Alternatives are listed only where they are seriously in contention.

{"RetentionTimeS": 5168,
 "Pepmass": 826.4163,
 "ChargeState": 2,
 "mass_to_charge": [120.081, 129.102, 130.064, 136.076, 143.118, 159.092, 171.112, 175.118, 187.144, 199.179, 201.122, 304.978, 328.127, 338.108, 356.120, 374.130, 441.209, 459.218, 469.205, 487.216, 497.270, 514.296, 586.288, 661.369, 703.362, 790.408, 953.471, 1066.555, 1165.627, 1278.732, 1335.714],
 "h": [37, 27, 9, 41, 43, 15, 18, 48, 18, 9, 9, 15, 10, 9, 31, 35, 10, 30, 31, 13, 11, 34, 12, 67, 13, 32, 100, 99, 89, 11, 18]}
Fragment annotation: 120.08 = imm. F | 136.08 = imm. Y | 143.12 = int GI-28 | 171.11 = int GI | 175.12 = y1 | 356.12 = b5-18 | 374.13 = b5 | 459.22 = a6 | 469.21 = b6-18 | 487.22 = b6 | 497.27 = y4-17 | 514.30 = y4 | 586.29 = b7 | 661.37 = y5 | 703.36 = y12-17^2 | 790.41 = y6 | 953.47 = y7 | 1066.56 = y8 | 1165.63 = y9 | 1278.73 = y10 | 1335.71 = y11
Best candidate: N[Deamidated]GGSGIVLYEFPLER
ID confidence: near certain, 98%
Elemental formula: C75H114N18O24
Calculated mass: 1650.8253 Da
Precursor mass error: -4.4 ppm
Bonds covered: 9 of 14
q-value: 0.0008
Precursor neutral mass: 1650.818 Da
Order not fixed by the main ion series: N1-S4, P12-E14

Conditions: The sample material stems from Dreissena polymorpha. Proteins were proteolysed with trypsin. For these measurements the instrument was Q Exactive HF.